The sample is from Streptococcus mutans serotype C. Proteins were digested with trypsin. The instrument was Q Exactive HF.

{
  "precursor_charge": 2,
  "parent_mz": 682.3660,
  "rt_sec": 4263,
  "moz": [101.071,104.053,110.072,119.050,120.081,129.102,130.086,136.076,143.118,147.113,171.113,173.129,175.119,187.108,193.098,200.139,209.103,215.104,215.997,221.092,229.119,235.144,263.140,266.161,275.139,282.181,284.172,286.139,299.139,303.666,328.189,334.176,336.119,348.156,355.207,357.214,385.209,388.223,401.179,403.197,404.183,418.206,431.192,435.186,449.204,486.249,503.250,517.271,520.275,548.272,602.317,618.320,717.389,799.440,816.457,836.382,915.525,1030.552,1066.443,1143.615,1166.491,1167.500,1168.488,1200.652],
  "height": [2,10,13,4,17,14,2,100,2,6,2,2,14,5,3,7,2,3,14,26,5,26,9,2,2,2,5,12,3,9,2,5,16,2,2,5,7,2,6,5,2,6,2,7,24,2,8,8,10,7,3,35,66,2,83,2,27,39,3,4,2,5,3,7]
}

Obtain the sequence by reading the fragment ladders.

Precursor: m/z 682.3660; charge: 2+; neutral mass: 1362.717 Da.

Reading the y ions from the C-terminus, with water plus a proton (19.018) as the start:
y1 175.119: +156.101 = R
y3 418.206: +243.087 = possibly D + Q, or E + N, or G + W
y4 517.271: +99.065 = V
y5 618.320: +101.049 = T
y6 717.389: +99.069 = V
y7 816.457: +99.068 = V
y8 915.525: +99.068 = V
y9 1030.552: +115.027 = D
y11 1200.652: +170.100 = possibly A + V, or G + L/I
Between the last y ion and the whole peptide (MH+): 163.07 = Y

The b ladder begins at 1.007 (a proton) and is read from the N-terminus:
b2 221.092: +220.085 = possibly G + Y
b3 334.176: +113.084 = L/I
b4 449.204: +115.028 = D
b5 548.272: +99.068 = V

From b 221.092, y 1200.652 and the neutral mass: 57.01 = G

Together the steps give YGLDVVVTV[gap 243.087]R, with each open stretch written as its mass. Any L could be I.

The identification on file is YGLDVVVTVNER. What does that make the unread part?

243.087: NE, 243.086 by calculation
Whole peptide: calculated 1362.714 Da, measured 1362.717.

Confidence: very strong
Fragment annotation: imm(Y) at 136.076, GL-28 internal at 143.118, GL internal at 171.113, y1 at 175.119, DV-28 internal at 187.108, a2 at 193.098, DV internal at 215.104, b2 at 221.092, LD internal at 229.119, GLD internal at 286.139, LDV internal at 328.189, b3 at 334.176, GLDV internal at 385.209, y3-17 at 401.179, y3 at 418.206, b4-18 at 431.192, b4 at 449.204, y4 at 517.271, a5 at 520.275, b5 at 548.272, y5 at 618.320, y6 at 717.389, y7 at 816.457, y8 at 915.525, y9 at 1030.552, y11 at 1200.652